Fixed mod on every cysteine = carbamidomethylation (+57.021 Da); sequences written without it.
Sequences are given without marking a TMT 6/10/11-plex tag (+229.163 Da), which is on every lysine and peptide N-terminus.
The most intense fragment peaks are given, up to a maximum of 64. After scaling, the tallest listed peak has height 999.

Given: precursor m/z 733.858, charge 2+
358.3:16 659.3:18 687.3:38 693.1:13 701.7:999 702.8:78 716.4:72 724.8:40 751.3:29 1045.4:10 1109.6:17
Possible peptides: {"QWGDCM(+15.99)VAVR": "60%"}
Measured neutral mass: 1465.701 Da
Fragment assignments: 716.4 [b4], 724.8 [p-H2O++], 751.3 [y6], 358.3 [b1]

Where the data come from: The sample analysed here came from Paratrimastix pyriformis. Experimental condition: material: cells; tmt channels: differential centrifugation subcellular fractions (LOPIT). The protease used was trypsin. Instrument = Orbitrap Fusion; fragmentation = CID. MS2 resolution: low (0.5 m/z tolerance).